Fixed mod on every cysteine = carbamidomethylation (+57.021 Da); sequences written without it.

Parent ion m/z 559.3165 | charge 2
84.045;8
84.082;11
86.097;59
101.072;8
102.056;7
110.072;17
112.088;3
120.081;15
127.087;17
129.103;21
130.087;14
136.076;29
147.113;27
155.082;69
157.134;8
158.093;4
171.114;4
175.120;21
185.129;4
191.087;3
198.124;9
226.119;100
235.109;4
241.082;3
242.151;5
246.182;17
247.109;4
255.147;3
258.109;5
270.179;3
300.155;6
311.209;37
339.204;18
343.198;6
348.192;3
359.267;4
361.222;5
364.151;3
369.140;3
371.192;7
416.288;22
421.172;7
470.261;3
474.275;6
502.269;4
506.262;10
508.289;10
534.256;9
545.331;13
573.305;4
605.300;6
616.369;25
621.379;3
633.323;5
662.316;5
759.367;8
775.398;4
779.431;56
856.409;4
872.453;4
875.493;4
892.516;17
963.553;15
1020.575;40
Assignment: PGAIYAEGLVK
Confidence in the match: 99%
Modified residues: none; Elemental formula: C52H84N12O15; Intensity explained: 82%; Cleavages seen: 10 of 10; Source protein: Daunorubicin/doxorubicin resistance ATP-binding protein DrrA (drrA5, A0ABY3YZU4); Position in protein: 2-12; Taxon: Streptomyces rimosus; Measured neutral mass: 1116.618 Da; Residues whose order the peaks leave open: none
Annotated peaks:
84.045;8 = imm(E-H2O)
84.082;11 = imm(K-NH3)
86.097;59 = imm(L/I)
101.072;8 = ?
102.056;7 = imm(E)
110.072;17 = ?
112.088;3 = ?
120.081;15 = ?
127.087;17 = a2
129.103;21 = y1-H2O
130.087;14 = y1-NH3
136.076;29 = imm(Y)
147.113;27 = y1
155.082;69 = b2
157.134;8 = internal AI-CO
158.093;4 = ?
171.114;4 = internal GL
175.120;21 = ?
185.129;4 = internal AI
191.087;3 = ?
198.124;9 = a3
226.119;100 = b3
235.109;4 = internal YA
241.082;3 = ?
242.151;5 = internal GAI
246.182;17 = y2
247.109;4 = ?
255.147;3 = ?
258.109;5 = internal AEG
270.179;3 = ?
300.155;6 = internal EGL
311.209;37 = a4
339.204;18 = b4
343.198;6 = ?
348.192;3 = internal AIY
359.267;4 = y3
361.222;5 = ?
364.151;3 = internal YAE
369.140;3 = ?
371.192;7 = internal AEGL
416.288;22 = y4
421.172;7 = internal YAEG
470.261;3 = ?
474.275;6 = a5
502.269;4 = b5
506.262;10 = ?
508.289;10 = ?
534.256;9 = ?
545.331;13 = y5
573.305;4 = b6
605.300;6 = ?
616.369;25 = y6
621.379;3 = ?
633.323;5 = ?
662.316;5 = ?
759.367;8 = b8
775.398;4 = ?
779.431;56 = y7
856.409;4 = ?
872.453;4 = b9
875.493;4 = y8-NH3
892.516;17 = y8
963.553;15 = y9
1020.575;40 = y10

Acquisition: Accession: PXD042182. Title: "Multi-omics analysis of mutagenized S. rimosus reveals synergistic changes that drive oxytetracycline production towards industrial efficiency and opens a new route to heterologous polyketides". The sample material stems from Streptomyces rimosus subsp. rimosus. Recorded for this sample: material: cells. The sample was digested using trypsin. Source instrument: Q Exactive HF. Fragment peaks have been charge-reduced to 1+ wherever their charge could be determined.